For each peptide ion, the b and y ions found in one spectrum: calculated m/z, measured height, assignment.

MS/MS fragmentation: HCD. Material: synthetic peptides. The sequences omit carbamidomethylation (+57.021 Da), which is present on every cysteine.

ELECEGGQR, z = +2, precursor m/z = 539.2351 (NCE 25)
peak 175.119 0.13 (y1)
peak 243.134 0.29 (b2)
peak 303.178 0.04 (y2)
peak 353.650 0.32 (y6++)
peak 360.199 0.19 (y3)
peak 372.177 0.08 (b3)
peak 417.220 1.00 (y4)
peak 418.172 0.25 (y7++)
peak 474.714 0.11 (y8++)
peak 546.263 0.62 (y5)
peak 706.294 0.80 (y6)
peak 835.336 0.63 (y7)

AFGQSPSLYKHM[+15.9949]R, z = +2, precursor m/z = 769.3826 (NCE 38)
peak 175.119 0.61 (y1)
peak 219.113 1.00 (b2)
peak 322.154 0.12 (y2)
peak 459.213 0.13 (y3)
peak 524.274 0.17 (y8++)
peak 567.790 0.10 (y9++)
peak 587.308 0.15 (y4)
peak 750.372 0.31 (y5)
peak 950.488 0.10 (y7)
peak 1047.540 0.47 (y8)
peak 1134.572 0.25 (y9)

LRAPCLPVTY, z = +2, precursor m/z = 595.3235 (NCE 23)
peak 182.081 0.26 (y1)
peak 270.192 0.04 (b2)
peak 283.129 0.82 (y2)
peak 341.230 0.02 (b3)
peak 356.202 0.05 (b6++)
peak 404.729 0.28 (b7++)
peak 454.263 0.21 (b8++)
peak 479.250 0.35 (y4)
peak 504.787 0.56 (b9++)
peak 592.334 0.02 (y5)
peak 598.313 0.05 (b5)
peak 711.397 0.65 (b6)
peak 907.518 1.00 (b8)
peak 920.455 0.03 (y8)
peak 1008.566 0.24 (b9)

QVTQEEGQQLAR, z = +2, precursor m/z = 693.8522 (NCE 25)
peak 175.119 0.27 (y1)
peak 228.134 0.81 (b2)
peak 246.156 0.46 (y2)
peak 329.182 0.29 (b3)
peak 336.693 0.01 (y6++)
peak 359.240 0.28 (y3)
peak 401.214 0.01 (y7++)
peak 457.241 0.08 (b4)
peak 465.736 0.01 (y8++)
peak 487.299 0.31 (y4)
peak 529.765 0.17 (y9++)
peak 580.289 0.54 (y10++)
peak 586.283 0.13 (b5)
peak 615.357 0.14 (y5)
peak 629.823 0.04 (y11++)
peak 672.379 0.92 (y6)
peak 715.326 0.08 (b6)
peak 772.347 0.03 (b7)
peak 801.421 0.76 (y7)
peak 900.406 0.03 (b8)
peak 930.464 0.64 (y8)
peak 1028.464 0.02 (b9)
peak 1058.522 0.28 (y9)
peak 1141.548 0.05 (b10)
peak 1159.570 1.00 (y10)
peak 1212.585 0.02 (b11)
peak 1258.639 0.03 (y11)

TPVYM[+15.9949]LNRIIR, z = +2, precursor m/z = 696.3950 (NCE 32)
peak 175.119 1.00 (y1)
peak 199.108 0.27 (b2)
peak 288.203 0.11 (y2)
peak 298.176 0.31 (b3)
peak 392.761 0.04 (y6++)
peak 401.287 0.10 (y3)
peak 461.239 0.10 (b4)
peak 496.255 0.03 (b8++)
peak 552.797 0.03 (b9++)
peak 609.339 0.04 (b10++)
peak 645.871 0.11 (y10++)
peak 671.431 0.05 (y5)
peak 784.515 0.08 (y6)
peak 991.503 0.04 (b8)
peak 1104.587 0.05 (b9)
peak 1217.671 0.15 (b10)

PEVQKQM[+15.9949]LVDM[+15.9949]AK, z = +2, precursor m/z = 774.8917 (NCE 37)
peak 147.113 0.12 (y1)
peak 218.150 0.18 (y2)
peak 227.103 1.00 (b2)
peak 326.171 0.39 (b3)
peak 365.185 0.16 (y3)
peak 454.230 0.14 (b4)
peak 480.212 0.19 (y4)
peak 582.325 0.07 (b5)
peak 692.365 0.17 (y6)